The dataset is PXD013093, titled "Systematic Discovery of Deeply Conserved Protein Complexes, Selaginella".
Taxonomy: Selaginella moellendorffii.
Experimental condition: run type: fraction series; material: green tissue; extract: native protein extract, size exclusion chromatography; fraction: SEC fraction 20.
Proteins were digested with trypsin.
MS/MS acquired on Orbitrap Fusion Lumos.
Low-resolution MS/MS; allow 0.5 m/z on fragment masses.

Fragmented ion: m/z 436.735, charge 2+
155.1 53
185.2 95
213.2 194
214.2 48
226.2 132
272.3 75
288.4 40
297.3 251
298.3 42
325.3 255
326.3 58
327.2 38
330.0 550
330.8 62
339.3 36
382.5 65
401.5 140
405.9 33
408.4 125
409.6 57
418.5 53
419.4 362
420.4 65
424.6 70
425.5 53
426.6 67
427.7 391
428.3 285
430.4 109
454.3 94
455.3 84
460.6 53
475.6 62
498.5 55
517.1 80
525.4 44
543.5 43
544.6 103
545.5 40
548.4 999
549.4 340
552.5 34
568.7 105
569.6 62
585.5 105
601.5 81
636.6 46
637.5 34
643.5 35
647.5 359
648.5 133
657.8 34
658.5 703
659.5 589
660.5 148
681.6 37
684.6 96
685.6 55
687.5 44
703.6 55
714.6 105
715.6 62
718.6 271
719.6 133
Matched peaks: 226.2 = b3, 272.3 = y2, 297.3 = a4, 325.3 = b4, 408.4 = y7^2+, 419.4 = y3, 420.4 = y3 iso1, 427.7 = parent-H2O^2+, 454.3 = b5, 548.4 = y4, 549.4 = y4 iso1, 601.5 = b6, 647.5 = y5, 648.5 = y5 iso1, 718.6 = y6, 719.6 = y6 iso1
What it could be:
#1 GPAVEFPR	confident, 99%
PTMs: none; Theoretical neutral mass: 871.4552 Da; Share of listed intensity explained: 45%; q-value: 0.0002; Precursor neutral mass: 871.455 Da